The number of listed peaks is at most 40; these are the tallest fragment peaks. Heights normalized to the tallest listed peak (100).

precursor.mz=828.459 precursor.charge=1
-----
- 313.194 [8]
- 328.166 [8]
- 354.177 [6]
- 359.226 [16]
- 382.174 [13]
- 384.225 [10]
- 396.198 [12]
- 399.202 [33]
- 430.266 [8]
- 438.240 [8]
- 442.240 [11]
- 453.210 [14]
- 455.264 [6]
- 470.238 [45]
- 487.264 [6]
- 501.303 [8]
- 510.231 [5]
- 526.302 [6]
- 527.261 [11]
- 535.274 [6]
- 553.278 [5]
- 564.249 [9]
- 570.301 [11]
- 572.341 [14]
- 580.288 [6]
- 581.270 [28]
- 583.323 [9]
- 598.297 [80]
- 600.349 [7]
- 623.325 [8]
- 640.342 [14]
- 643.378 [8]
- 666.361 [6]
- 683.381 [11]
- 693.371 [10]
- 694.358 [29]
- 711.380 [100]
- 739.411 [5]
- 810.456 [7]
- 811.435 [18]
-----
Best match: GQAAAAQLV (99%)
Modifications: none
Backbone bonds with an ion: 7 of 8
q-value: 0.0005
Observed mass: 827.452 Da
Order not fixed by the main ion series: G1-Q2
Annotation: b4+ = 328.166, y3+ = 359.226, b5-NH3+ = 382.174, internal AAQL = 384.225, b5+ = 399.202, y4+ = 430.266, a6+ = 442.240, b6-NH3+ = 453.210, b6+ = 470.238, y5+ = 501.303, a7+ = 570.301, y6+ = 572.341, b7-H2O+ = 580.288, b7-NH3+ = 581.270, b7+ = 598.297, y7+ = 643.378, a8+ = 683.381, b8-H2O+ = 693.371, b8-NH3+ = 694.358, b8+ = 711.380, precursor-H2O+ = 810.456, precursor-NH3+ = 811.435

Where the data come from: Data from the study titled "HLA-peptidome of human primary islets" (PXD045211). The sample was obtained from Homo sapiens. Sample details: material: pancreatic islets; clinical group: non-diabetic donor; treatment: none (untreated); extract: HLA class I-bound peptides (W6/32 immunoprecipitation). The peptides were not produced by a protease digestion step. Source instrument: timsTOF SCP.